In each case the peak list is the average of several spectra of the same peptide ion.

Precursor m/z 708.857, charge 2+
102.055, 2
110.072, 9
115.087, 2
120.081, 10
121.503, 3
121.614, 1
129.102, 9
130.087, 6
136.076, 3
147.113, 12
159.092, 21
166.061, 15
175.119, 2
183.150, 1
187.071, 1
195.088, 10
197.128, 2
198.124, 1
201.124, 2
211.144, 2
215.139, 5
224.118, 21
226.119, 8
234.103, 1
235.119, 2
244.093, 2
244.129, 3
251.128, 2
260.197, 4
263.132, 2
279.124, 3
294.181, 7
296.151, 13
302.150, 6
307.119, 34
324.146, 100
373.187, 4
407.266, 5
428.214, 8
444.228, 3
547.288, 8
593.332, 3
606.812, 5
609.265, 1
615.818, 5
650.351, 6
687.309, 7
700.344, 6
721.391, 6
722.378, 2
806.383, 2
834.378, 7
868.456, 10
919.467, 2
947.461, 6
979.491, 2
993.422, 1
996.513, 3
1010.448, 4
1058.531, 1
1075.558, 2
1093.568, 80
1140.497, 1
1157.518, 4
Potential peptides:
1) WHPQFAGGEFIK (very high, 99%)
Modified residues: none | Formula: C69H93N17O16 | Matched intensity: 68% | Cleavages seen: 10 of 11
Peak annotations: y1 147.113; y2 260.197; y3 407.266; y5 593.332; y6 650.351; y7 721.391; y8 868.456; y9 996.513; y10 1093.568; y10++ 547.288; y11++ 615.818; b2 324.146; b9 1010.448; b10 1157.518; y1-H2O 129.102; y1-NH3 130.087; y9-NH3 979.491; y10-H2O 1075.558; y11-H2O++ 606.812; b9-NH3 993.422; b10-NH3 1140.497; a2 296.151; parent-NH3++ 700.344; GE internal 187.071; PQ-CO internal 198.124; PQ internal 226.119; HP internal 235.119; GGE internal 244.093; PQF internal 373.187; PQFA internal 444.228; immonium E 102.055; immonium H 110.072; immonium F 120.081; immonium W 159.092

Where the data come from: The sample comes from Escherichia coli. The peptide ions were fragmented by HCD.